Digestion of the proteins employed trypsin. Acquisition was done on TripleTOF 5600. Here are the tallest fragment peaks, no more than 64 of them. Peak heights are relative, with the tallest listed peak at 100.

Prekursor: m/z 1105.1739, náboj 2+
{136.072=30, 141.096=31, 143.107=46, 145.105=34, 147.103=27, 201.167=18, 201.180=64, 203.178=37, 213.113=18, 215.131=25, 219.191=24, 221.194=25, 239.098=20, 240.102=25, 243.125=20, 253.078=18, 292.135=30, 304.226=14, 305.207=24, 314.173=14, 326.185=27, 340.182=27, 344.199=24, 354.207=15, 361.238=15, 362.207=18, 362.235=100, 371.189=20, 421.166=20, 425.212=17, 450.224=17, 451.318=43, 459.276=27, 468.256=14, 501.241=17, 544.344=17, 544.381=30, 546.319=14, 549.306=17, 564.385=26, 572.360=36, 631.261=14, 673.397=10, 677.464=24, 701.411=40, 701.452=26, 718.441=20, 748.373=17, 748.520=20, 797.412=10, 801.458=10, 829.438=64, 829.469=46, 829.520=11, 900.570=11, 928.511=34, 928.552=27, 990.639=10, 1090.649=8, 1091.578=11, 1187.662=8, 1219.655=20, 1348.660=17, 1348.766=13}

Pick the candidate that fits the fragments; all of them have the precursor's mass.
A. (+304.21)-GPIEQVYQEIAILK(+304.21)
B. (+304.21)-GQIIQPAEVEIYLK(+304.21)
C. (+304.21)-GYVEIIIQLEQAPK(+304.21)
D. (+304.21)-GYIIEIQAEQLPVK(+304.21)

The answer is (+304.21)-GPIEQVYQEIAILK(+304.21), option A.

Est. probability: 99%
Fragment ions:
  451.318 y_1
  748.520 y_4
  990.639 y_6
  362.235 b_1
  572.360 b_3
  701.411 b_4
  829.469 b_5
  928.552 b_6
  1219.655 b_8
  544.381 a_3
  371.189 int(IEQ)